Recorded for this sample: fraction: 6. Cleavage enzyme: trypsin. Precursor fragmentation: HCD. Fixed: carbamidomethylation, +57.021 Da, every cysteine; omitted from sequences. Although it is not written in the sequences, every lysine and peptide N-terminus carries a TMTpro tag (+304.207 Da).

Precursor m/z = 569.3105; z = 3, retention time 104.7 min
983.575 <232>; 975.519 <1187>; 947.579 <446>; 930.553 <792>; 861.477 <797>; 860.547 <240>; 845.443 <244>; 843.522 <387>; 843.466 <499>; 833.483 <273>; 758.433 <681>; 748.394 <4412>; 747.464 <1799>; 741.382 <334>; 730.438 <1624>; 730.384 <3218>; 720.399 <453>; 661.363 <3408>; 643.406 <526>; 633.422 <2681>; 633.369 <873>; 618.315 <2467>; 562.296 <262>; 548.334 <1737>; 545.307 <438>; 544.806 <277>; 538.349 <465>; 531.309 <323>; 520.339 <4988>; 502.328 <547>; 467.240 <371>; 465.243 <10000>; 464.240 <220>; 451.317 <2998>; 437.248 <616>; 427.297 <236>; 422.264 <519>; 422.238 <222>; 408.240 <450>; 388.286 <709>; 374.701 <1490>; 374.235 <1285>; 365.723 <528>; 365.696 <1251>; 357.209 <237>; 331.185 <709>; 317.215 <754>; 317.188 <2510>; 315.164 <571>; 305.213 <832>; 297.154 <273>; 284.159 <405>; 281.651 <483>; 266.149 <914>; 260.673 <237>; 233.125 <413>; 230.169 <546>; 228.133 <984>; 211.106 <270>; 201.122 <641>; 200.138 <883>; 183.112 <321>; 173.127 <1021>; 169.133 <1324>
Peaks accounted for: 451.317 = y1 +K, 618.315 = y2 +S[+79.9663], 845.443 = y4 +NL, 465.243 = b1 +C, 562.296 = b2 +P, 661.363 = b3 +V, 748.394 = b4 +S, 861.477 = b5 +I, 975.519 = b6 +N, 520.339 = y2-H3PO4, 260.673 = y2-H3PO4²⁺, 633.422 = y3-H3PO4, 317.215 = y3-H3PO4²⁺, 747.464 = y4-H3PO4, 374.235 = y4-H3PO4²⁺, 860.547 = y5-H3PO4, 947.579 = y6-H3PO4, 730.384 = b4-H2O, 843.466 = b5-H2O, 437.248 = a1, 633.369 = a3, 720.399 = a4, 833.483 = a5, 173.127 = internal-SI-CO, 183.112 = internal-SI-H2O, 200.138 = internal-IN-CO, 201.122 = internal-SI, 228.133 = internal-IN, 266.149 = internal-PVS-H2O, 284.159 = internal-PVS, 297.154 = internal-SIN-H2O, 315.164 = internal-SIN, 305.213 = intact tag
Candidate: CPVSINLS[+79.9663]K (near certain, 99%)
Mods: phosphorylation on S8
Precursor mass error: -2.0 ppm
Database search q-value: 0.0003
Neutral mass: 1704.910 Da